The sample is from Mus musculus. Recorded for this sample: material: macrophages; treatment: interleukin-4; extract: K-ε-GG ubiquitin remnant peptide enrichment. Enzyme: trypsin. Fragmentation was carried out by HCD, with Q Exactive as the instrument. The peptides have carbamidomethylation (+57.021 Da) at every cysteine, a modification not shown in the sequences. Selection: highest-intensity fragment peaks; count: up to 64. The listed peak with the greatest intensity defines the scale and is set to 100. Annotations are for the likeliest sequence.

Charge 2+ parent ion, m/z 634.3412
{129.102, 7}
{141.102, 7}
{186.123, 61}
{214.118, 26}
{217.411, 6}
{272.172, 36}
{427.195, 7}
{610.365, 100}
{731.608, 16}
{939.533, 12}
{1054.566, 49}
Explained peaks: 186.12 a2 | 214.12 b2 | 272.17 y2 | 610.37 y5 | 939.53 y7 | 1054.57 y8
Best candidate: NVDSK(+114.04)PLQPR (prob. 0.90)
PTMs: a diglycine remnant of ubiquitin on K5; Monoisotopic mass: 1266.6680 Da; Precursor error: -0.2 ppm; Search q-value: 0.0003; From protein: CASP8 and FADD-like apoptosis regulator (Cflar, O35732); Location: 383-392; Residues the ladder does not order: N1-V2, S4-K5, P6-Q8, P9-R10